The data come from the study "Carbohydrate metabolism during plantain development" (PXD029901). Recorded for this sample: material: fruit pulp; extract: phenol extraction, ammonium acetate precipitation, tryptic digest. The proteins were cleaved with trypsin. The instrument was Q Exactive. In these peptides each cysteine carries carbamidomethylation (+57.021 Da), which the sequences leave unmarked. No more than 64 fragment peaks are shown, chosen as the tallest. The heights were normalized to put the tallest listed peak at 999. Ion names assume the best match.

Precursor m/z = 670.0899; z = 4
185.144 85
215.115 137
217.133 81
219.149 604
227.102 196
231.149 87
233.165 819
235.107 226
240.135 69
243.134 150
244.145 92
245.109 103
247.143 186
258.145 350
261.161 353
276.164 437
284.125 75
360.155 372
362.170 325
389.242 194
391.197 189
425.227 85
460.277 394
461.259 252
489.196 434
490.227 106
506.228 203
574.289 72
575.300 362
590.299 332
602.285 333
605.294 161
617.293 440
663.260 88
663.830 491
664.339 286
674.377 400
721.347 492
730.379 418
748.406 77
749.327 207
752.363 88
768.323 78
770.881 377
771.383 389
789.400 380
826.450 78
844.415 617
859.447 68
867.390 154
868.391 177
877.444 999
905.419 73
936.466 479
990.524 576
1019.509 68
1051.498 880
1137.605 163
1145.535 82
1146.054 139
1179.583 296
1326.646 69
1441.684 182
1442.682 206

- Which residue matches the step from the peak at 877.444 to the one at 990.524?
  Observed 113.080, residue mass 113.084, matched to leucine or isoleucine (L/I).

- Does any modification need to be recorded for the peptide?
  No, none.

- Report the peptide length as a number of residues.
  Residue count: 22.

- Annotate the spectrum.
  y3 +LEK 389.242, y4 +A 460.277, y5 +D 575.300, y6 +V 674.377, y7 +D 789.400, y8 +F 936.466, y9 +D 1051.498, y10 +K 1179.583, y10++ 590.299, y11 +F 1326.646, y11++ 663.830, y12 +D 1441.684, y12++ 721.347, y13++ +V 770.881, y14++ +F 844.415, b2 +LF 261.161, b6 748.406, b7 +E 877.444, b8 +L 990.524, b9 +F 1137.605, y2-H2O 258.145, y7-H2O 771.383, b7-H2O 859.447, a2 233.165, internal FV-CO 219.149, internal EL 243.134, internal FV 247.143, internal PFD 360.155, internal FVD 362.170, internal DFK 391.197, internal PFDE 489.196, internal DFKD 506.228, internal PFDEL 602.285, y12 isotope 1442.682

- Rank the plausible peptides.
  LFKPFDELFVDFKDFDVDALEK, secure, 99%

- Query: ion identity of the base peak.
  m/z 877.444 represents b7, namely the first 7 residues (LFKPFDE), charge 1+.

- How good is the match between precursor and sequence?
  The error is -2.2 ppm, given a calculated m/z of 670.0914.

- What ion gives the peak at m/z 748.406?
  The m/z 748.406 peak is b6, meaning the first 6 residues (LFKPFD), charge 1+.